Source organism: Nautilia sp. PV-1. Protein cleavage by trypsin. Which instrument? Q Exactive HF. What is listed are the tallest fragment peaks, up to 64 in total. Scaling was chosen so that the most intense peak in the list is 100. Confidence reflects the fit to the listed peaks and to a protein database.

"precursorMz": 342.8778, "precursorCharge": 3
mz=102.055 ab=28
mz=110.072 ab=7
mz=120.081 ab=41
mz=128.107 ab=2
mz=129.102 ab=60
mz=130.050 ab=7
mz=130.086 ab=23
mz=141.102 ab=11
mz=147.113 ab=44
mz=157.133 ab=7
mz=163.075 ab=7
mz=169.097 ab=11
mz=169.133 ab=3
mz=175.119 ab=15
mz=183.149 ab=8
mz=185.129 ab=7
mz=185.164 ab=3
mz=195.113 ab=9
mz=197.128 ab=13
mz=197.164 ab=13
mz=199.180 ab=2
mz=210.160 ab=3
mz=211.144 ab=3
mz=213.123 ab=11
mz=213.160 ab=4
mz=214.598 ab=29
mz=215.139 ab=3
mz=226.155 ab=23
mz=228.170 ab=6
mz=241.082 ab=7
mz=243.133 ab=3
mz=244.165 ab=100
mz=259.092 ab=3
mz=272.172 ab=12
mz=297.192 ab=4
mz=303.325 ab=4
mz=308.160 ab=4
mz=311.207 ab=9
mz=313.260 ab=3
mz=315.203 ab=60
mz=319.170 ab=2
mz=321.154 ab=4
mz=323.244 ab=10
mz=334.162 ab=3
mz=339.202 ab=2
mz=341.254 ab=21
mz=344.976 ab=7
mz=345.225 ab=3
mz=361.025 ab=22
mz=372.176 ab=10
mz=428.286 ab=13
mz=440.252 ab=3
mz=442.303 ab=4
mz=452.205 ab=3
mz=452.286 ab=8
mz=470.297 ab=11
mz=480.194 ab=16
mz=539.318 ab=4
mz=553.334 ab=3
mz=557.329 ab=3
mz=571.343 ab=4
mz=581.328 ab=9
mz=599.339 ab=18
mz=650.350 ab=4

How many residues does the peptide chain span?
9 amino acid residues.

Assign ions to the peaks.
147.11 [y1 +K] | 244.17 [y2 +P] | 315.20 [y3 +A] | 428.29 [y4 +I] | 557.33 [y5 +E] | 228.17 [b2 +KV] | 341.25 [b3 +I] | 470.30 [b4 +E] | 599.34 [b5 +E] | 129.10 [y1-H2O] | 130.09 [y1-NH3] | 226.16 [y2-H2O] | 297.19 [y3-H2O] | 539.32 [y5-H2O] | 210.16 [b2-H2O] | 211.14 [b2-NH3] | 323.24 [b3-H2O] | 452.29 [b4-H2O] | 581.33 [b5-H2O] | 313.26 [a3] | 442.30 [a4] | 571.34 [a5] | 141.10 [internal AP-CO] | 157.13 [internal IA-CO] | 169.10 [internal AP] | 185.13 [internal IA] | 185.16 [internal VI-CO] | 213.16 [internal VI] | 215.14 [internal IE-CO] | 241.08 [internal EE-H2O] | 243.13 [internal IE] | 259.09 [internal EE] | 372.18 [internal IEE] | 102.06 [imm E]

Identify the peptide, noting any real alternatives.
KVIEEIAPK - secure

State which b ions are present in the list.
b2, b3, b4 and b5.

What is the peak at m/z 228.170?
mz=228.170; ion=b2; description=the first 2 residues (KV), charge 1+